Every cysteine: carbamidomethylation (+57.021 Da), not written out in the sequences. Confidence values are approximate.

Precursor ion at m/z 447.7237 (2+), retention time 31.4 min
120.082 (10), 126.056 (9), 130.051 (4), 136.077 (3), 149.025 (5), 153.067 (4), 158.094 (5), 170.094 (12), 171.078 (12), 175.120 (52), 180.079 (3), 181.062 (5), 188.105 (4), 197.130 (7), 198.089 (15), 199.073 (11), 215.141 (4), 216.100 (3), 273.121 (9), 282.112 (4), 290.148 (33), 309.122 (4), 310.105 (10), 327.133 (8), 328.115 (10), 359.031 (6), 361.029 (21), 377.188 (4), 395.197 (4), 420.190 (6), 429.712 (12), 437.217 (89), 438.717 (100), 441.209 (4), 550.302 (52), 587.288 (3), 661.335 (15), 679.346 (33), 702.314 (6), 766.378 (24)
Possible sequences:
1. QSELFDR	secure, 99%
PTMs: none
Mass error: +9.5 ppm
Share of listed intensity explained: 78%
Bonds covered: 6 of 6
Protein match: Alpha-2,8-sialyltransferase 8E (ST8SIA5, O15466)
Organism: Homo sapiens
Residues whose order the peaks leave open: none
Interpreted peaks:
120.082,imm F
158.094,y1-17
175.120,y1
188.105,a2
198.089,b2-18
199.073,b2-17
216.100,b2
273.121,y2-17
290.148,y2
327.133,b3-18
328.115,b3-17
420.190,y3-17
437.217,y3
438.717,p-18^2
550.302,y4
587.288,b5-18
661.335,y5-18
679.346,y5
702.314,b6-18
766.378,y6

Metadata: The biological material was derived from Homo sapiens. The proteins were cleaved with trypsin. Precursor fragmentation: HCD.